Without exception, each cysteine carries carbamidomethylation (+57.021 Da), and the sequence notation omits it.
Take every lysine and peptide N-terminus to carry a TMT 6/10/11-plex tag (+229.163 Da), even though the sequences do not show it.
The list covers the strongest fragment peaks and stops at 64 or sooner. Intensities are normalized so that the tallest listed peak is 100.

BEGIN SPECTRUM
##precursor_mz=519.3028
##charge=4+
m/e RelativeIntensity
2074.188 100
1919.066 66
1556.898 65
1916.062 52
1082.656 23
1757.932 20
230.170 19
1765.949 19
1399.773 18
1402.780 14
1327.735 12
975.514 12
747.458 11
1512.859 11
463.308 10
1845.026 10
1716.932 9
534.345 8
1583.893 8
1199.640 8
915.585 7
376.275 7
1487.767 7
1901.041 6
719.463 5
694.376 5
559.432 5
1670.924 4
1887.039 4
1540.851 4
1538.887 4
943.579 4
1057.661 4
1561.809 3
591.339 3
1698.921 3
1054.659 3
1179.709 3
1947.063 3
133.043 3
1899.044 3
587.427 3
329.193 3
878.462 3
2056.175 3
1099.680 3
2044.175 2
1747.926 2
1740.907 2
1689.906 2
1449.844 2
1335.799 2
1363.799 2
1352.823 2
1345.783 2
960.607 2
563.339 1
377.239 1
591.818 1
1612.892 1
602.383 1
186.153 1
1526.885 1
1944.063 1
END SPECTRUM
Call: KCPVRPPSCASK
Posterior probability: 99%
Runners-up: none
Intensity explained: 43%
Bonds covered: 9 of 11
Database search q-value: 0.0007
Organism: Homo sapiens
Residues whose order the peaks leave open: P3-V4, P7-S8
Fragment ions: prec 2074.188, b5-NH3 1082.656, intact tag 230.170, y10 1327.735, y7 975.514, b2 747.458, a9 1512.859, y2 463.308, y3 534.345, a4 915.585, y1 376.275, y11 1487.767, a2 719.463, y4 694.376, a1 559.432, a11 1670.924, b9 1540.851, b4 943.579, b11 1698.921, b6-NH3 1179.709, Imm-C(cam) 133.043, b1 587.427, y6 878.462, b5 1099.680, b8-NH3 1363.799

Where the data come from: The sample was sourced from Homo sapiens. The sample: material: esophageal biopsy; multiplexed: Barrett's esophagus, paired adjacent normal and non-Barrett's control biopsies. Digest: trypsin. Data were collected on Q Exactive HF-X. Multiply charged fragments may be listed at their singly charged m/z, since the data were charge-deconvoluted.